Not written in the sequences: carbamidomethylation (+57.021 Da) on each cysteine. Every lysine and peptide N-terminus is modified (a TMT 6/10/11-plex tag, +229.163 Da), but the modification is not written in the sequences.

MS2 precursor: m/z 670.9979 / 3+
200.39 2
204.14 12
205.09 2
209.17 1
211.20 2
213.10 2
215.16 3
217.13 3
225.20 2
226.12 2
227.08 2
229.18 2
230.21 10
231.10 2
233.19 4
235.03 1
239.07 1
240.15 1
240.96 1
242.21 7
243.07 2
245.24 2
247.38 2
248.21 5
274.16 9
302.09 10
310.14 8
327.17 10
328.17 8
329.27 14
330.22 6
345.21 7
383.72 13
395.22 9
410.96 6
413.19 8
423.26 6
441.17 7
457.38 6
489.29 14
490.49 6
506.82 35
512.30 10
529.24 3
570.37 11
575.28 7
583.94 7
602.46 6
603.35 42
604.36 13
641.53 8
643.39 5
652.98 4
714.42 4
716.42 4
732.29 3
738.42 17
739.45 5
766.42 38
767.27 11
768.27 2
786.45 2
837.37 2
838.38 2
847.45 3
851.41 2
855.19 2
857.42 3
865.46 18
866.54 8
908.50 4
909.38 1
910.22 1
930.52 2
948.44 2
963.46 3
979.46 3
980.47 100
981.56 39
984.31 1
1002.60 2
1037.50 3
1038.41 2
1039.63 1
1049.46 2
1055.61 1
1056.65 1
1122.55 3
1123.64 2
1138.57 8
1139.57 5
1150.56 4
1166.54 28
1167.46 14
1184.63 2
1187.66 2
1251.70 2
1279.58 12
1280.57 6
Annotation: 204.14 [y2 +AN] | 604.36 [y6] | 732.29 [y7 +Q] | 329.27 [b1 +V] | 603.35 [b3 +CN] | 302.09 [b3++] | 766.42 [b4 +Y] | 383.72 [b4++] | 865.46 [b5 +V] | 980.47 [b6 +D] | 1166.54 [b7 +W] | 583.94 [b7++] | 1279.58 [b8 +I] | 847.45 [b5-H2O] | 963.46 [b6-NH3] | 738.42 [a4] | 1138.57 [a7] | 489.29 [y5 or b2] | 767.27 [b4 M+1] | 866.54 [b5 M+1] | 981.56 [b6 M+1] | 1167.46 [b7 M+1] | 1280.57 [b8 M+1]
Candidate: VCNYVDWIQDTIAAN (confidence 99%)
PTMs: only the fixed ones
Calculated mass: 2009.9720 Da
Precursor mass error: -0.0 ppm
Share of listed intensity explained: 58%

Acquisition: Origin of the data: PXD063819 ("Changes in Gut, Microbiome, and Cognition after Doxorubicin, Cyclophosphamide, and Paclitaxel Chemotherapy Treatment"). Sample: Mus musculus. The protease used was trypsin. The instrument was Orbitrap Eclipse. Low-resolution MS/MS; allow 0.5 m/z on fragment masses.